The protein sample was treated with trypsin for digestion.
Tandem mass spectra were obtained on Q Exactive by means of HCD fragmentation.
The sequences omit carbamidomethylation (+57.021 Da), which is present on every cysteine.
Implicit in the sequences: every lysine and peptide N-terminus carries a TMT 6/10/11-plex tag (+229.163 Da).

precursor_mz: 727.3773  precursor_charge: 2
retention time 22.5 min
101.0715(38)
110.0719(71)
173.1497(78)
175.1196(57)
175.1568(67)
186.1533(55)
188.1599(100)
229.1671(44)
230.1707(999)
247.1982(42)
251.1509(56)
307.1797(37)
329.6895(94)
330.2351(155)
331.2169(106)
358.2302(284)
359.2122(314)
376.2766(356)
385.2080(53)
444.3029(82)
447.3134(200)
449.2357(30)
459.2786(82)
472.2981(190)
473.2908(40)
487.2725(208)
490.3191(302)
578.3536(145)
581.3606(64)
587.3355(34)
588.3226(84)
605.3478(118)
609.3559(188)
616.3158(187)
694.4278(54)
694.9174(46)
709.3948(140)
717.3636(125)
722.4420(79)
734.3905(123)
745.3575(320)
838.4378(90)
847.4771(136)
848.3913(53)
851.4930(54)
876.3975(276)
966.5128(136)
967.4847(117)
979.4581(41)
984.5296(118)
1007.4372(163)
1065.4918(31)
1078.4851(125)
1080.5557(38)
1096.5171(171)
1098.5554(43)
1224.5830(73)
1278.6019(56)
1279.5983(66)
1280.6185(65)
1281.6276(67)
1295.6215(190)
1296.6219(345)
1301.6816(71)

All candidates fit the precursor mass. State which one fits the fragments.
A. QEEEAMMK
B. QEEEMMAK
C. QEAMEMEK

The answer is B, QEEEMMAK. Matching b and y ions: 10 for A, 14 for B and 6 for C.

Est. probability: 0.99
Matched peaks: 101.0715 is immonium Q; 230.1707 is whole tag; 330.2351 is a1; 358.2302 is b1; 376.2766 is y1; 447.3134 is y2; 459.2786 is a2; 487.2725 is b2; 578.3536 is y3; 588.3226 is a3; 616.3158 is b3; 709.3948 is y4; 717.3636 is a4; 745.3575 is b4; 838.4378 is y5; 876.3975 is b5; 967.4847 is y6; 1007.4372 is b6; 1078.4851 is b7; 1096.5171 is y7